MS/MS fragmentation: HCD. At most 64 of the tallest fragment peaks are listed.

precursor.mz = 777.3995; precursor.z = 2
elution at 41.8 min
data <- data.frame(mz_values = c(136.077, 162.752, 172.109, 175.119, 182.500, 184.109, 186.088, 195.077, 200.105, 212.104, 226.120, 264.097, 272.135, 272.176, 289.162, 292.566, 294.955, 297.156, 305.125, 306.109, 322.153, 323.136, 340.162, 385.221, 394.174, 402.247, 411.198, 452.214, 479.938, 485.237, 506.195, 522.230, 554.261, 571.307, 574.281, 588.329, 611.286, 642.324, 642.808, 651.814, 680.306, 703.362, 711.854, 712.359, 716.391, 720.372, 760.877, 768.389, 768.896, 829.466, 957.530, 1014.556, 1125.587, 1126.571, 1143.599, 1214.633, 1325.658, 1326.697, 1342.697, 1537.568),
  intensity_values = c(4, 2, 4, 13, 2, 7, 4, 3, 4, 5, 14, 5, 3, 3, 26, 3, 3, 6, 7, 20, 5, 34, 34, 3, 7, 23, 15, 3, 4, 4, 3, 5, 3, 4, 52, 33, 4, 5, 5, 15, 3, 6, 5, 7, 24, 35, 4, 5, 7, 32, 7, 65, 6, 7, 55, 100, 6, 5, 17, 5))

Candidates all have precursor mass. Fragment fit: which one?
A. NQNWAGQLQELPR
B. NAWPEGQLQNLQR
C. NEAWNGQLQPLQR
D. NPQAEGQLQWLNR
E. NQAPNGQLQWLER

D.

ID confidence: very high, 99%
Ion assignments: 172.109 int(QA-CO), 175.119 y1, 184.109 a2, 186.088 int(GQ), 195.077 b2-NH3, 200.105 int(QA), 212.104 b2, 226.120 int(PQ), 272.135 y2-NH3, 289.162 y2, 297.156 int(PQA), 322.153 b3-H2O, 323.136 b3-NH3, 340.162 b3, 385.221 y3-NH3, 394.174 b4-NH3, 402.247 y3, 411.198 b4, 522.230 b5-H2O, 571.307 y4-NH3, 588.329 y4, 711.854 y12-NH3++, 712.359 y12-NH3++ M+1, 716.391 y5, 720.372 y12++, 768.389 precursor-H2O++, 768.896 precursor-NH3++, 829.466 y6, 957.530 y7, 1014.556 y8, 1125.587 y9-H2O, 1126.571 y9-NH3, 1143.599 y9, 1214.633 y10, 1325.658 y11-NH3, 1342.697 y11